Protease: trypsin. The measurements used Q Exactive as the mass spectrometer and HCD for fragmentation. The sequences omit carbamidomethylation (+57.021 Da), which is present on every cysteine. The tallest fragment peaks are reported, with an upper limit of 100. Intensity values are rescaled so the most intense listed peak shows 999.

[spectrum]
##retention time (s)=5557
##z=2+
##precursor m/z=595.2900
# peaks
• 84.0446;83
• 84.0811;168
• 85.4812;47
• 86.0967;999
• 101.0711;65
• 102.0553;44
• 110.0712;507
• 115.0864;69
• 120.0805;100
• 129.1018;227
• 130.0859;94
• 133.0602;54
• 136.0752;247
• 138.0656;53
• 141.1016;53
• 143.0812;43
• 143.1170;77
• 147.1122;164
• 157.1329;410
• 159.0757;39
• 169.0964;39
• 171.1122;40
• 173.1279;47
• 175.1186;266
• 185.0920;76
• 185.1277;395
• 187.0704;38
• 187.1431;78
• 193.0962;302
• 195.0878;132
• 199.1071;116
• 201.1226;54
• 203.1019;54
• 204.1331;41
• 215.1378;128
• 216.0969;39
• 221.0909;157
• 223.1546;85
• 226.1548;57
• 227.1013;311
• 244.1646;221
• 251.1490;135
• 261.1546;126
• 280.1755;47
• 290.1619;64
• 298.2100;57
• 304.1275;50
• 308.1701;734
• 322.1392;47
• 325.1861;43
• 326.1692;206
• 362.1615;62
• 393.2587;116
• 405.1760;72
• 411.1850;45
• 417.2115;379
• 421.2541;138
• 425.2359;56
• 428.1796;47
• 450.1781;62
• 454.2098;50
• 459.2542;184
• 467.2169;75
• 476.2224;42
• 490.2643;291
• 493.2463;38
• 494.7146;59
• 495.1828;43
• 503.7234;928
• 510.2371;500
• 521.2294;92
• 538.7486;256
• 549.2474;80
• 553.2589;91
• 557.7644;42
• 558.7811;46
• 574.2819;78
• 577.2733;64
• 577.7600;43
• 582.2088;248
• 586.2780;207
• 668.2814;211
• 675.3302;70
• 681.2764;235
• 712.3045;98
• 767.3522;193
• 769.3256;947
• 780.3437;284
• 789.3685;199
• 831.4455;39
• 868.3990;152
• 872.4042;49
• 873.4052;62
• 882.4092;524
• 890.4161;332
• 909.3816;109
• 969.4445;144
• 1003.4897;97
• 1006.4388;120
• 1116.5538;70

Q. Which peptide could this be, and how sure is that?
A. IGHLGYVCDR (confidence 0.99)

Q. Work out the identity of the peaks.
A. 86.10 is imm(L/I), 110.07 is imm(H), 136.08 is imm(Y), 143.12 is a2, 171.11 is b2, 175.12 is y1, 280.18 is a3, 290.16 is b3-H2O, 308.17 is b3, 393.26 is a4, 421.25 is b4, 450.18 is y3, 510.24 is y8^2, 538.75 is y9^2, 549.25 is y4, 712.30 is y5, 769.33 is y6, 882.41 is y7

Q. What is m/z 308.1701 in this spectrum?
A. m/z 308.1701 is due to b3, that is, the first 3 residues (IGH), charge 1+.

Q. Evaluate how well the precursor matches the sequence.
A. The calculated m/z is 595.2928, so the error is -4.6 ppm.

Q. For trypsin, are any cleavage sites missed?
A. Count: 0.

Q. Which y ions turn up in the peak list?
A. y1, y3, y4, y5, y6, y7, y8 and y9.